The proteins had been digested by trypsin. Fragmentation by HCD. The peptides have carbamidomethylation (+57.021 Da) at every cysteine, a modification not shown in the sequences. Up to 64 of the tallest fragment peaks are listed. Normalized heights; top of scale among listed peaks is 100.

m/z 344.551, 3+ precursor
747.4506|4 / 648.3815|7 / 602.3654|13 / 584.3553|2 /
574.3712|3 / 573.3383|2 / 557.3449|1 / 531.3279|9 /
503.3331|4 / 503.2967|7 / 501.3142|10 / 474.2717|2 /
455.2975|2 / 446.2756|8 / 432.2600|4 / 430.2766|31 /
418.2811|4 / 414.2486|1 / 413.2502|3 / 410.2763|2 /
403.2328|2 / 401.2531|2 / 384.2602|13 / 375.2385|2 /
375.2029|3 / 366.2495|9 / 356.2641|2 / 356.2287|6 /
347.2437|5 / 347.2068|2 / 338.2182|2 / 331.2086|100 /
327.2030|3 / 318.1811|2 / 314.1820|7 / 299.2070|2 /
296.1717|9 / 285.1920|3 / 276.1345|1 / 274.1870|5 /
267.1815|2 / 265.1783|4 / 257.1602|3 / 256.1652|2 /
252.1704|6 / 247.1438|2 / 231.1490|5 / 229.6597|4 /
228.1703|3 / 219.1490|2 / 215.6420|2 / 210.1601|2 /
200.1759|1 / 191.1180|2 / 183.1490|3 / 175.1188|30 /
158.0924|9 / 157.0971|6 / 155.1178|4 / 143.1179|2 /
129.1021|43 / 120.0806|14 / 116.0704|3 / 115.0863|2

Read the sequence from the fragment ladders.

The precursor is at m/z 344.551, its charge is 3+, and its neutral mass is 1030.631 Da.

In the y series, reading runs from the C-terminus and begins at water plus a proton (19.018):
y1 175.1188: +156.1010 = R
y2 274.1870: +99.0682 = V
y3 331.2086: +57.0216 = G
y4 430.2766: +99.0680 = V
y5 501.3142: +71.0376 = A
y6 648.3815: +147.0673 = F
y7 747.4506: +99.0691 = V
MH+ exceeds the last y ion by 284.19, corresponding to maybe K + R; order not shown

The b series is read from the N-terminus and starts from a proton (1.007):
b 157.0971: +156.0898 = maybe R, or G + V; order not shown
b 285.1920: +128.0949 = K
b 384.2602: +99.0682 = V
b 531.3279: +147.0677 = F
b 602.3654: +71.0375 = A

Sequence with mass gaps: <gap 156.0898>KVFAVGVR.

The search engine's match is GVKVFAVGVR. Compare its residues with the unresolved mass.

GV accounts for the 156.0898 gap (calc. 156.090).
The whole peptide comes to 1030.629 Da, against 1030.631 measured.

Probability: 0.99
Marked peaks: 120.0806 F immonium; 129.1021 a2; 157.0971 b2; 158.0924 y1-NH3; 175.1188 y1; 200.1759 int VK-CO; 215.6420 y4++; 219.1490 int VF-CO; 228.1703 int VK; 247.1438 int VF; 256.1652 int VGV; 257.1602 y2-NH3; 267.1815 b3-H2O; 274.1870 y2; 285.1920 b3; 314.1820 y3-NH3; 318.1811 int VFA; 327.2030 int AVGV; 331.2086 y3; 356.2641 a4; 366.2495 b4-H2O; 375.2029 int FAVG; 375.2385 int KVF; 384.2602 b4; 413.2502 y4-NH3; 430.2766 y4; 446.2756 int KVFA; 501.3142 y5; 503.3331 a5; 531.3279 b5; 574.3712 a6; 584.3553 b6-H2O; 602.3654 b6; 648.3815 y6; 747.4506 y7